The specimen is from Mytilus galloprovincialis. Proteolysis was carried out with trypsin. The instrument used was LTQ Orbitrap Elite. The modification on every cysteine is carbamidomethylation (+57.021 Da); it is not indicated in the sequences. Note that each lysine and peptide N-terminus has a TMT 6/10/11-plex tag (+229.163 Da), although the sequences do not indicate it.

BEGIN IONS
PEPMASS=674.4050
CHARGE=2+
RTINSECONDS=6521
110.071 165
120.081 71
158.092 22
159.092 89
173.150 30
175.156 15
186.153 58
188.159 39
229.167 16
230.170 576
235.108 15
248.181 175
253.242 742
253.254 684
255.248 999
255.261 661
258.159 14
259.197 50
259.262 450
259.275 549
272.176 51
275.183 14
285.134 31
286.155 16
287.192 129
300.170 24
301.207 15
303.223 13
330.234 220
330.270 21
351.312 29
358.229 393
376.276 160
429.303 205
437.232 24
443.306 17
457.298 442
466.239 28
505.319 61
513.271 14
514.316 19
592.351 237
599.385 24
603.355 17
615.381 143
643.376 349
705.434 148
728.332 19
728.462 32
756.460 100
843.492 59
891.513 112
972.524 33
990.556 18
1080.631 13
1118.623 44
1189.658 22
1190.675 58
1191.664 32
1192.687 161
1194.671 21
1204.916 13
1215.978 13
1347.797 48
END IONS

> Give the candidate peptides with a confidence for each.
GAVWISEK, firm

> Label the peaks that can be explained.
whole tag	230.170
b3	457.298
b2	358.229
b4	643.376
y3	592.351
a2	330.234
a3	429.303
y1	376.276
y4	705.434
a4	615.381
b1	287.192
y5	891.513
b5	756.460
immonium W	159.092
y2	505.319
b6	843.492
a1	259.197
parent	1347.797
a5	728.462